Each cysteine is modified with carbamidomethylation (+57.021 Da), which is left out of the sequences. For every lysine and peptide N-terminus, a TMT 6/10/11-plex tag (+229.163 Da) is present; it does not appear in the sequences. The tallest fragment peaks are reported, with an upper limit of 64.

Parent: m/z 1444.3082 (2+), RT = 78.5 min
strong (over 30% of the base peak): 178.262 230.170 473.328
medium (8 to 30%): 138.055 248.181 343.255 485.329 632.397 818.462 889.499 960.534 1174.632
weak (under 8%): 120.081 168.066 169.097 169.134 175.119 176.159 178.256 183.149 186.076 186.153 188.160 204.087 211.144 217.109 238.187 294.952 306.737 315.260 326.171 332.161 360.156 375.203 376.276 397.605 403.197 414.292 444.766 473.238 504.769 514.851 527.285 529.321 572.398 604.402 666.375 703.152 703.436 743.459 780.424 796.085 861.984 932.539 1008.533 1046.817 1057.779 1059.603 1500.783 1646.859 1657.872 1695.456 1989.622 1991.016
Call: IAAFADAAVDPIDFPVAPAYAVPK (confidence 99%)
Modifications: only the fixed ones; Elemental formula: C132[13C]8H213N27[15N]2O36; Calculated monoisotopic mass: 2886.5937 Da; Error: +2.8 ppm; Matched intensity: 48%; Cleavages seen: 14 of 23; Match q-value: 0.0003; From protein: Acetyl-CoA acetyltransferase, mitochondrial (Acat1, G3I0C8); Protein positions: 309-332; Protein's organism: Cricetulus griseus; Observed mass: 2886.602 Da; Order taken from the database: P11-F14, P15-A21
Assignments: {"473.33": "y2", "230.17": "tag ion", "818.46": "b6", "485.33": "b3", "343.26": "b1", "1174.63": "b10", "889.50": "b7", "960.53": "b8", "632.40": "b4", "414.29": "b2", "315.26": "a1", "403.20": "APAY internal", "376.28": "y1", "326.17": "DPI internal", "703.44": "b5", "1059.60": "b9", "473.24": "PIDF internal", "572.40": "y3", "120.08": "imm F", "332.16": "PAY internal", "932.54": "a8", "1646.86": "b14", "604.40": "a4", "360.16": "DFP internal"}

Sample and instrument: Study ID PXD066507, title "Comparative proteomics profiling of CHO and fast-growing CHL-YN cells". The sample material stems from Cricetulus griseus. Experimental condition: tmt channels: CHO-K1-IgG cells, CHL-YN-IgG cells, lung tissue (triplicates); fraction: 12. The proteins were cleaved with trypsin. Instrument: Orbitrap Fusion Lumos, HCD.